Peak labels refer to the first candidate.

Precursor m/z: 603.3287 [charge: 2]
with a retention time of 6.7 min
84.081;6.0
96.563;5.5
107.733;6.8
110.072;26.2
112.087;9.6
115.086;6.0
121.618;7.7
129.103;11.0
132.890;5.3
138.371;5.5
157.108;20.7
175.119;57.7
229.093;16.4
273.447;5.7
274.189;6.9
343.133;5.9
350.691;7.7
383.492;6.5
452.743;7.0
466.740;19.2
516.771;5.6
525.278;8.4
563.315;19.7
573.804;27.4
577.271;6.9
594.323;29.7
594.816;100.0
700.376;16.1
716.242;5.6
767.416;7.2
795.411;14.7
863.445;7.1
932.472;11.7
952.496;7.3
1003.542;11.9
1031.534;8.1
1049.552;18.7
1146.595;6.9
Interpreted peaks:
110.072 → immonium H
112.087 → immonium R-NH3
157.108 → y1-H2O+
175.119 → y1+
274.189 → y2+
466.740 → b8++
525.278 → y9++
594.323 → parent-H2O++
594.816 → parent-NH3++
767.416 → y6+
795.411 → b7+
932.472 → b8+
952.496 → y8+
1003.542 → a9+
1031.534 → b9+
1049.552 → y9+
Matches:
1. RPGQENIHVR - 0.99
Modifications: none | Intensity explained: 64% | Bond coverage: 6 of 9 | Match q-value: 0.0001 | Protein match: Xylulose 5-phosphate/Fructose 6-phosphate phosphoketolase N-terminal domain-containing protein (ASPBRDRAFT_137379, A0A1L9U589) | Protein positions: 723-732

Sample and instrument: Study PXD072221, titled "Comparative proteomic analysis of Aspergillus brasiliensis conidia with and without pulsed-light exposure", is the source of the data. The sample originates from Aspergillus brasiliensis CBS 101740. Sample details: strain: CBS 101740; material: conidia; treatment: pulsed light; dose: 1.24 J/cm2. Proteins were subjected to digestion with trypsin. Instrument for these spectra: Q Exactive HF.